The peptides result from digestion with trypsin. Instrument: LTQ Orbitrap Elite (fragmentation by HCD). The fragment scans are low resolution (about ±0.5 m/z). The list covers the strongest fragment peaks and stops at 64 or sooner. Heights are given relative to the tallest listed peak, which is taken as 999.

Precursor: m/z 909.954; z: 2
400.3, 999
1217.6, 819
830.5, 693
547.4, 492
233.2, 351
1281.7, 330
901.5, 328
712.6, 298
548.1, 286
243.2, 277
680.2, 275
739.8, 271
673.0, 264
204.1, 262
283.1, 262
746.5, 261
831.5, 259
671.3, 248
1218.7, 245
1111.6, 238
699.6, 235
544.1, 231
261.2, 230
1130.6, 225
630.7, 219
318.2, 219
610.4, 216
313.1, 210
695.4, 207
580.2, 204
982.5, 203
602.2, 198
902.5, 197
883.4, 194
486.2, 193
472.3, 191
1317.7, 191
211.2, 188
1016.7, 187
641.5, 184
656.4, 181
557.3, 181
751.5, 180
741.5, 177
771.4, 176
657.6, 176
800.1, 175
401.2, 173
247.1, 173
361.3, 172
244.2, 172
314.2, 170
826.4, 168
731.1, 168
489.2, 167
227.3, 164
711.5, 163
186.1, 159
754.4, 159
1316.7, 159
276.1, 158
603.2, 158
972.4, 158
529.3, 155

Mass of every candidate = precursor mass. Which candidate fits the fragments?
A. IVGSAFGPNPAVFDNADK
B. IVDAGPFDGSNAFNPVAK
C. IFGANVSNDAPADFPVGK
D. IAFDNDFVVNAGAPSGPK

Answer C: IFGANVSNDAPADFPVGK.

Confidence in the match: very strong
Fragment ions:
  204.1 y2
  233.2 a2
  243.2 b2-18
  261.2 b2
  318.2 b3
  361.3 a4
  400.3 y4
  401.2 y4 iso1
  486.2 b5-17
  529.3 y5-18
  547.4 y5
  751.5 y15(2+)
  830.5 y8
  831.5 y8 iso1
  901.5 y9
  902.5 y9 iso1
  1130.6 y11
  1217.6 y12
  1218.7 y12 iso1
  1316.7 y13